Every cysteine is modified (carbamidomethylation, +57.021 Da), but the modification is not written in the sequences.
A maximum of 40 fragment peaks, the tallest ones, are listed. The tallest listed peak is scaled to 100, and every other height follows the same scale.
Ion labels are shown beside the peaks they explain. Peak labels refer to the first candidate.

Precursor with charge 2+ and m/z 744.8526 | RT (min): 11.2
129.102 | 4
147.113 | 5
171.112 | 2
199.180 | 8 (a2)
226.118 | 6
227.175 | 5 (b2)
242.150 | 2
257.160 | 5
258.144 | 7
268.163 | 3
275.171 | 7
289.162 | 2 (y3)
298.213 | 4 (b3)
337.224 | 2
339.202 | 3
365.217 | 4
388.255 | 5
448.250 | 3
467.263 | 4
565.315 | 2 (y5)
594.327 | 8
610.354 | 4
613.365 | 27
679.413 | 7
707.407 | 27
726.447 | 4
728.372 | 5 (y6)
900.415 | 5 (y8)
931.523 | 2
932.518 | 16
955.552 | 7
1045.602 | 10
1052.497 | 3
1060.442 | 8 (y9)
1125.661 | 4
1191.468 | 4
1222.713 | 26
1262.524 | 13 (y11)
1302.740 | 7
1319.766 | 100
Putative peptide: IIAMCGDYYIGGR
Confidence: 0.90
Close rivals: none
Mods: only the fixed ones
Mass error: +0.4 ppm
Intensity explained: 14%
Bond coverage: 7 of 12
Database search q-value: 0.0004
Precursor neutral mass: 1487.691 Da

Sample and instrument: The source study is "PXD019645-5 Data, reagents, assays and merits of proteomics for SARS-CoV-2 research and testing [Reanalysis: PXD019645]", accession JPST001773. The enzyme used for digestion was trypsin. MS instrument: Orbitrap Fusion Lumos.